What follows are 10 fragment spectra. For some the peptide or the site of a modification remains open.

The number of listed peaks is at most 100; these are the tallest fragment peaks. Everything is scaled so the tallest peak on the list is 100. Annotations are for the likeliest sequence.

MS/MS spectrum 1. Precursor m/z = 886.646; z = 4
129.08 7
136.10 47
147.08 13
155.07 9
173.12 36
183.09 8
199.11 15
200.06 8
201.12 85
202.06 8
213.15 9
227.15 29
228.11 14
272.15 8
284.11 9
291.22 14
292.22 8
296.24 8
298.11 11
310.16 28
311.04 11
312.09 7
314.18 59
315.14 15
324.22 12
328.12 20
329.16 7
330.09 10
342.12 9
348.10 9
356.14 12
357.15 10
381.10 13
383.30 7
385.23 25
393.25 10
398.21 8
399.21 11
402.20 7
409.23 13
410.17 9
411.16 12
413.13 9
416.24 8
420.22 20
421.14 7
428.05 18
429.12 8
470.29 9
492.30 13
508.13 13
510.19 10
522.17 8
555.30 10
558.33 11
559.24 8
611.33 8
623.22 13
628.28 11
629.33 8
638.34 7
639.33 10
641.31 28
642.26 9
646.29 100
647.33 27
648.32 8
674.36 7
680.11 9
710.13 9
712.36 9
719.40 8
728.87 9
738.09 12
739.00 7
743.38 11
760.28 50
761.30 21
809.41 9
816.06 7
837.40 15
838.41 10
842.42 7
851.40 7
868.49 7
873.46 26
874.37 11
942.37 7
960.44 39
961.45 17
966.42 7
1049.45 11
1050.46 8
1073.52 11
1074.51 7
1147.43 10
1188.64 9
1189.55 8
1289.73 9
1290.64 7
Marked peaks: none
Leading candidate: unassigned
Observed mass: 3542.555 Da

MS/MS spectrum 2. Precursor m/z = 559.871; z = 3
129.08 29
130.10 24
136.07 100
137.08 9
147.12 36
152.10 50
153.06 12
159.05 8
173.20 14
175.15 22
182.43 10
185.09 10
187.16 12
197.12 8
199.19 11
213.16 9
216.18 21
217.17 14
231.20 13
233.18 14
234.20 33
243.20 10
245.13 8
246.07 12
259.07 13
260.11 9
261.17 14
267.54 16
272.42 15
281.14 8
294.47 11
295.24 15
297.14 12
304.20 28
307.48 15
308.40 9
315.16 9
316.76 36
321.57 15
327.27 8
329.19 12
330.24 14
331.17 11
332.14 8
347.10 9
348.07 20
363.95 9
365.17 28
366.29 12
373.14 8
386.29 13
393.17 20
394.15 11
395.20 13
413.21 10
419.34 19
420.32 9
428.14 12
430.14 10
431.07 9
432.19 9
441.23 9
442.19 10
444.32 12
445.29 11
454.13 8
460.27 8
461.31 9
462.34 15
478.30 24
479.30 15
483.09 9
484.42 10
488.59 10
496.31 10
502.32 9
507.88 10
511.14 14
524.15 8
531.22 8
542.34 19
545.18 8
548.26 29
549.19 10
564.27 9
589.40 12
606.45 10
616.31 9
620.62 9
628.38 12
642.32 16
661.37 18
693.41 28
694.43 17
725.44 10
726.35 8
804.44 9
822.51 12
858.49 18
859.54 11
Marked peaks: y1 +K at 147.12, y2 +S at 234.20, y3 +M at 365.17, y4 +L at 478.30, y5 +Q at 606.45, y6 +S at 693.41, y7 +E at 822.51, y8^2 +T at 462.34, y2-H2O at 216.18, y4-H2O at 460.27, y4-NH3 at 461.31, b3-H3PO4 at 393.17, b7-H3PO4^2 at 444.32
Leading candidate: S(+79.97)RS(+79.97)PS(+79.97)TESQLMSK, 0.70 / S(+79.97)RS(+79.97)PST(+79.97)ESQLMSK, 0.25
Protein match: Beta-adducin (Add2, Q9QYB8)
Observed mass: 1676.591 Da

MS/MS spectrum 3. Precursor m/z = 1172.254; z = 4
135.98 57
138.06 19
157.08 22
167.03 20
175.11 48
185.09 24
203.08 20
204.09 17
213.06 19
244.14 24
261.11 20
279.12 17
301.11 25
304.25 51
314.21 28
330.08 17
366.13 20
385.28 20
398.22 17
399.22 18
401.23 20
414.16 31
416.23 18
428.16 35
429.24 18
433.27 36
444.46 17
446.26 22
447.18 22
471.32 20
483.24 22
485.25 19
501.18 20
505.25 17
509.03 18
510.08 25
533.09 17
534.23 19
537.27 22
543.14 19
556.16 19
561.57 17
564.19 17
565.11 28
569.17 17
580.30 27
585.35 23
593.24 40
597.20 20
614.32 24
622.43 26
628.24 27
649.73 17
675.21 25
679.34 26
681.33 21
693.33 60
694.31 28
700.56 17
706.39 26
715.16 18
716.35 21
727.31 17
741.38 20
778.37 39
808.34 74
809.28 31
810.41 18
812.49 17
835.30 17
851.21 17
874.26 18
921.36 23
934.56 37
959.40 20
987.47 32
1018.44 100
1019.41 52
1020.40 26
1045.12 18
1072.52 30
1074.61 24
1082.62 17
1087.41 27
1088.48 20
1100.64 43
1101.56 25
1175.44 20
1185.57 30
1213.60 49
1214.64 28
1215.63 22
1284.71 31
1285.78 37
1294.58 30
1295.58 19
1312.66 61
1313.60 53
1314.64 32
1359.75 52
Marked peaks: none
Leading candidate: no peptide assigned
Observed mass: 4684.987 Da

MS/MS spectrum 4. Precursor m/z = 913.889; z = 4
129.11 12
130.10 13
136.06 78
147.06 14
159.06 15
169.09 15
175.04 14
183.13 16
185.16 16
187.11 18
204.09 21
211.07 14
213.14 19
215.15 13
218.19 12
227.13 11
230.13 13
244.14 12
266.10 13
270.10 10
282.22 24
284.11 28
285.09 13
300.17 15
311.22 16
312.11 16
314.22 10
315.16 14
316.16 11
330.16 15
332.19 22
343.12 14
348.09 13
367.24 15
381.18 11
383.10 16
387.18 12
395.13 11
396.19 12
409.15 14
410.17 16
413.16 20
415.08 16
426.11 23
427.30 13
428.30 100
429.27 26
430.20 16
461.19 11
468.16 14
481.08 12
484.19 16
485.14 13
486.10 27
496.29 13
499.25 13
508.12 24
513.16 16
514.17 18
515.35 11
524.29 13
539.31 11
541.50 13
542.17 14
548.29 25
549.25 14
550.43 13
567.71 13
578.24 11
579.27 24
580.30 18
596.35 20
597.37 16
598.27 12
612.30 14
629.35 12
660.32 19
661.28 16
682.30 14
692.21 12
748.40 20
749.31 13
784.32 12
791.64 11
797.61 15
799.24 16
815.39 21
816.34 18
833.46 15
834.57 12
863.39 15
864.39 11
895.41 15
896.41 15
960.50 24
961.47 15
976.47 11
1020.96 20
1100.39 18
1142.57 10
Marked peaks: none
Leading candidate: no peptide assigned
Observed mass: 3651.527 Da

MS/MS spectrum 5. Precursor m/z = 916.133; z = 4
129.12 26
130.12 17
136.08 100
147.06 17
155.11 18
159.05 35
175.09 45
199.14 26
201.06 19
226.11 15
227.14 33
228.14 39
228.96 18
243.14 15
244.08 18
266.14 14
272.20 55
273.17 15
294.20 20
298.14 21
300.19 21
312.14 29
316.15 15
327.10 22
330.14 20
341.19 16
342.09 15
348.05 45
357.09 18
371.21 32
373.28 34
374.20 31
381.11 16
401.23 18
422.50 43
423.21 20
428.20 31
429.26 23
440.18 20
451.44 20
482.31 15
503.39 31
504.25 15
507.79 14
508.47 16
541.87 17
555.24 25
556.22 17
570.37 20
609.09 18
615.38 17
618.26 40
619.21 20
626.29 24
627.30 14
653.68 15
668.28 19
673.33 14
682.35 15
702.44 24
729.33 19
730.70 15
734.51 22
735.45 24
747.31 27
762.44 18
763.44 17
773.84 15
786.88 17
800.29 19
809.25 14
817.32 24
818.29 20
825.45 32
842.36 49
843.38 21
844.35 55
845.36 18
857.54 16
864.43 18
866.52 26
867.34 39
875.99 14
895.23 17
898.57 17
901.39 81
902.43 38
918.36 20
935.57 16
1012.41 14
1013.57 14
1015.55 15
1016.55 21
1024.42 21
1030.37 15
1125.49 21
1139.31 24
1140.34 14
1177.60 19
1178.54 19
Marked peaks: none
Leading candidate: no peptide assigned
Observed mass: 3660.503 Da

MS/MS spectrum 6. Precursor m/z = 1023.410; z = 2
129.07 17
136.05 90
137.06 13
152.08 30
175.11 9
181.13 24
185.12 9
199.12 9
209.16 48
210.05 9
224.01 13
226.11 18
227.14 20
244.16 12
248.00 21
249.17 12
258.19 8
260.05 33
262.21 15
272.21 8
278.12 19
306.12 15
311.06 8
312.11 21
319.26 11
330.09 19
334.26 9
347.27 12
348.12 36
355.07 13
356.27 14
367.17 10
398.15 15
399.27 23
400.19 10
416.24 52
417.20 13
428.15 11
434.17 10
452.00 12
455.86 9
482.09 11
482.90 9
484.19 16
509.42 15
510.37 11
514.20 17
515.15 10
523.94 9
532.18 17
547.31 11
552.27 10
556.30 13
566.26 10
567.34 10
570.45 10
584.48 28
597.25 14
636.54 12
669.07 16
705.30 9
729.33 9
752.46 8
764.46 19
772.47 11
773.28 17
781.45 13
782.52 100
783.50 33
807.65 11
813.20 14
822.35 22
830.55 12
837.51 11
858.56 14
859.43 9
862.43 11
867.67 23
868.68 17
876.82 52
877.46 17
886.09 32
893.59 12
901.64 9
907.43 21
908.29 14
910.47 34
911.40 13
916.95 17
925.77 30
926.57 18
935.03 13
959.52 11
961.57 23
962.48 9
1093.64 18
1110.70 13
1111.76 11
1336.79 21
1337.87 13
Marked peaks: none
Leading candidate: not identified
Observed mass: 2044.805 Da

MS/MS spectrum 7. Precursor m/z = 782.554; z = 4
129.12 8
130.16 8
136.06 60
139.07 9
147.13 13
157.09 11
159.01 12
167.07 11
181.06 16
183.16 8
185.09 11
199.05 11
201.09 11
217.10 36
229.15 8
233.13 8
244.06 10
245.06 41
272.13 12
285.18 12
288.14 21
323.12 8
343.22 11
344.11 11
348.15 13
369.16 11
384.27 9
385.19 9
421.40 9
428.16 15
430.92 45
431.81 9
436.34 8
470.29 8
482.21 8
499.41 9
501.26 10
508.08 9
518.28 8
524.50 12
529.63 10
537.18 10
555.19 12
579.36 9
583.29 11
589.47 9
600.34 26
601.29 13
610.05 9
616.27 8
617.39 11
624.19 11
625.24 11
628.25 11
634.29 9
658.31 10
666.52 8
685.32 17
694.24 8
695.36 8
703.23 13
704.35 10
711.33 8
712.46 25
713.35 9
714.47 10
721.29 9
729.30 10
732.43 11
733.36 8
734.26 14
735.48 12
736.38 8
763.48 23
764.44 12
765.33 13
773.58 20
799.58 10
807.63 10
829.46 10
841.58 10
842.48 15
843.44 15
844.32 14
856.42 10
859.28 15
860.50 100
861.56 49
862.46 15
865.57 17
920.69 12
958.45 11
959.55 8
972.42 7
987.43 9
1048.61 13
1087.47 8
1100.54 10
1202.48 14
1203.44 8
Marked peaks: y1 +K at 147.13, y3 +PV at 343.22, y4 +R at 499.41, y5 +T at 600.34, y6 +Y at 763.48, y7 +P at 860.50, y7^2 at 430.92, y9 +GM at 1048.61, y10^2 +E at 589.47, b2 +DE at 245.06, b3 +V at 344.11, b5 +FH at 628.25, b6 +T at 729.30, b8 +DQ at 972.42, b9 +D at 1087.47, b10 +D at 1202.48, y1-H2O at 129.12, y2-NH3 at 229.15, y7-H2O at 842.48, b6-H2O at 711.33, a2 at 217.10, immonium Y at 136.06, y5 isotope at 601.29, y6 isotope at 764.44, y7 isotope at 861.56, b10 isotope at 1203.44
Leading candidate: DEVFHTDQDDPS(+79.97)SS(+79.97)DDEGMPYTRPVK, 0.35 / DEVFHTDQDDPSS(+79.97)S(+79.97)DDEGMPYTRPVK, 0.30 / DEVFHTDQDDPS(+79.97)S(+79.97)SDDEGMPYTRPVK, 0.30
Protein match: WD repeat-containing protein 44 (Wdr44, Q6NVE8)
Observed mass: 3126.187 Da

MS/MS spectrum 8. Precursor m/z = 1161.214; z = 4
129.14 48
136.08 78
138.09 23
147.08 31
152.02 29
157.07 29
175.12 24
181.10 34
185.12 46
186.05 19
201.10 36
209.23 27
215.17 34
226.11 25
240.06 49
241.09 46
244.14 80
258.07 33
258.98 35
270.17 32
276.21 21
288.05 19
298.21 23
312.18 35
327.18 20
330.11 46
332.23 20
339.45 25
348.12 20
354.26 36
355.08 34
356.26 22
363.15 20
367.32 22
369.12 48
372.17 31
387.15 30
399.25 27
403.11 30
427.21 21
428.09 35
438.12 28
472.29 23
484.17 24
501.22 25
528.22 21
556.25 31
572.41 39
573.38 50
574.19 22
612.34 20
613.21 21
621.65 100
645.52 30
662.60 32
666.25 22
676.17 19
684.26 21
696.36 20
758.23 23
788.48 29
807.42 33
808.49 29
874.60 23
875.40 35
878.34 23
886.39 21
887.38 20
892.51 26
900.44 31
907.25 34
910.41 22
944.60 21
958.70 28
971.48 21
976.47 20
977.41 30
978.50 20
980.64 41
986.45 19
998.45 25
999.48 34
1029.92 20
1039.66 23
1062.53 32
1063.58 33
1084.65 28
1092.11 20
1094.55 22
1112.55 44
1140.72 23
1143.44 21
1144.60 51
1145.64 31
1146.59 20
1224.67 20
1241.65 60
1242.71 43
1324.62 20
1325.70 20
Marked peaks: none
Leading candidate: no reliable match
Observed mass: 4640.827 Da

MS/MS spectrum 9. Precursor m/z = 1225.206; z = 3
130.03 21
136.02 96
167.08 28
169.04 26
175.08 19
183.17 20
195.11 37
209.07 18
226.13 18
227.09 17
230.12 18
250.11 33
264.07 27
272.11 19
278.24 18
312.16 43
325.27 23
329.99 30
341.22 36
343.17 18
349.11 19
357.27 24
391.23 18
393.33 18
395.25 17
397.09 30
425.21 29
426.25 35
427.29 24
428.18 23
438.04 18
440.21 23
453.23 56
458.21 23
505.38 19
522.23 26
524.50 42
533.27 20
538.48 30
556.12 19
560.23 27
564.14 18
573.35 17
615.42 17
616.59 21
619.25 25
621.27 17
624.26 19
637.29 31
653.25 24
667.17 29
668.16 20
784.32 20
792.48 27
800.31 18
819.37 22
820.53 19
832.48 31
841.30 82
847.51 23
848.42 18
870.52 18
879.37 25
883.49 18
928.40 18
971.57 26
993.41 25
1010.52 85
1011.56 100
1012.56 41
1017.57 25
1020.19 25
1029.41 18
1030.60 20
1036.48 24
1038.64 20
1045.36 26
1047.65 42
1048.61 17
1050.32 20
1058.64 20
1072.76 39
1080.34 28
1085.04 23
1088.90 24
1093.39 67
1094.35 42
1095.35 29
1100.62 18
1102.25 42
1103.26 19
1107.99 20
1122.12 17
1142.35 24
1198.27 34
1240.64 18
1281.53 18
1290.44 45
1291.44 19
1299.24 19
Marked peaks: none
Leading candidate: unassigned
Observed mass: 3672.596 Da

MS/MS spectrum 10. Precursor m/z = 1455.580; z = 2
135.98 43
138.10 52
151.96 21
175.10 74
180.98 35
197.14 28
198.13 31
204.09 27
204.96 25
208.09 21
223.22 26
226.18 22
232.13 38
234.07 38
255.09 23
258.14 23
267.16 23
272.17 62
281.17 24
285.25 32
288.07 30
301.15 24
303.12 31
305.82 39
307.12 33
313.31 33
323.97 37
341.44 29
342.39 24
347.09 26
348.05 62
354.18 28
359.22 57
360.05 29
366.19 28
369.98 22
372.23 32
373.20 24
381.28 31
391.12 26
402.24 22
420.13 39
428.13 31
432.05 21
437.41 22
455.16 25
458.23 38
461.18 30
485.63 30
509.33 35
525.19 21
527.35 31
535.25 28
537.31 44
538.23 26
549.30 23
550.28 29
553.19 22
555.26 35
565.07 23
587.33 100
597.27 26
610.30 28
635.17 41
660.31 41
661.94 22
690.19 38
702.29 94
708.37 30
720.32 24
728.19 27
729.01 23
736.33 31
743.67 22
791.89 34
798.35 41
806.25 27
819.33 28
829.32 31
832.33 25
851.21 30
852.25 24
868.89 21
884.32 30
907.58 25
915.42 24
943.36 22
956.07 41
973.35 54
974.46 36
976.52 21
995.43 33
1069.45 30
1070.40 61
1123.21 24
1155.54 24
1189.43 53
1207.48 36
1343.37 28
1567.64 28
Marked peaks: none
Leading candidate: no reliable match
Observed mass: 2909.145 Da

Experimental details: Sample source (organism): Mus musculus. MS instrument: Orbitrap Fusion Lumos. Low-resolution MS/MS; allow 0.5 m/z on fragment masses.